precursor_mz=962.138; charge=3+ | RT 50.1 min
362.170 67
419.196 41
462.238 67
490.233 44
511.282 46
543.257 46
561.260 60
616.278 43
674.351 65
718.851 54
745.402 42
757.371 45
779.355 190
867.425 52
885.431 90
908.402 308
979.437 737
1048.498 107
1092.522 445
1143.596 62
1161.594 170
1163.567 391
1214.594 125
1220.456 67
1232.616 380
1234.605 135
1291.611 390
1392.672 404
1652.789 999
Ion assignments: 779.355 (y5), 908.402 (y6 +E), 979.437 (y7 +A), 1092.522 (y8 +L), 1163.567 (y9 +A), 1234.605 (y10 +A), 1291.611 (y11 +G), 1392.672 (y12 +T), 1652.789 (y14 +PY), 757.371 (b8), 885.431 (b9 +Q), 1048.498 (b10 +Y), 1161.594 (b11 +L), 1232.616 (b12 +A), 867.425 (b9-H2O), 1214.594 (b12-H2O), 362.170 (internal PYT), 419.196 (internal PYTG), 490.233 (internal PYTGA), 674.351 (internal PATLQY)
Assignment: TADSPATLQYLAPYTGAALAEYFMYR
Confidence: 99%
Share of listed intensity explained: 91%
Bond coverage: 13 of 25
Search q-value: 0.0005
Precursor neutral mass: 2883.392 Da
Residues whose order the peaks leave open: T1-L8, P13-Y14, Y22-R26

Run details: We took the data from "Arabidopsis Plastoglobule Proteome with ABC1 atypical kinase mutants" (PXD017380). Derived from Arabidopsis thaliana. Enzyme used for proteolysis: trypsin. Instrument | Q Exactive.